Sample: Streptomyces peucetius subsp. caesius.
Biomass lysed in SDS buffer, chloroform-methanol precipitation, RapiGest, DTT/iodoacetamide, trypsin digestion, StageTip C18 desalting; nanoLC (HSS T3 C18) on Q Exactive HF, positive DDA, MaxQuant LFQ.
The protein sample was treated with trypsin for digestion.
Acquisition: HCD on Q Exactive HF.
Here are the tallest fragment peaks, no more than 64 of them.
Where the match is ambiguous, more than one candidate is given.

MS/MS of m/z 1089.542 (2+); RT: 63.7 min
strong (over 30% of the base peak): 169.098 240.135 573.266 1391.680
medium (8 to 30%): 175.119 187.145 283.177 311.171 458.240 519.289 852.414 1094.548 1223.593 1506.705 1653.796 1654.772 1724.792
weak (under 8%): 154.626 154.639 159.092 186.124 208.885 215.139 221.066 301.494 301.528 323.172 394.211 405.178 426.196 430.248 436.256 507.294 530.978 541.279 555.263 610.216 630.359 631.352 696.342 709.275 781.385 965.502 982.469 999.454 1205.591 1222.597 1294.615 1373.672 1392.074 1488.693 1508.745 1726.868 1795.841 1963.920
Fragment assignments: 175.119 (y1 +R), 519.289 (y5), 781.385 (y7 +FD), 852.414 (y8 +A), 965.502 (y9 +L), 1094.548 (y10 +E), 1223.593 (y11 +E), 1294.615 (y12 +A), 1391.680 (y13 +P), 696.342 (y13(2+)), 1506.705 (y14 +D), 1653.796 (y15 +F), 1724.792 (y16 +A), 1795.841 (y17 +A), 1963.920 (y19 +PA), 982.469 (y19(2+)), 215.139 (b2 +TI), 1205.591 (y11-H2O), 1373.672 (y13-H2O), 1488.693 (y14-H2O), 436.256 (b5-H2O), 507.294 (b6-H2O), 187.145 (a2), 169.098 (int. PA), 240.135 (int. PAA), 311.171 (int. PAAA), 405.178 (int. AAFD), 458.240 (int. PAAAF), 573.266 (int. PAAAFD)
First choice: TIPAAAFDPAEELAFDGSSIR - confident, 99%
Formula: C97H148N24O33
Calculated mass: 2177.0641 Da
Share of listed intensity explained: 80%
Backbone bonds with an ion: 14 of 20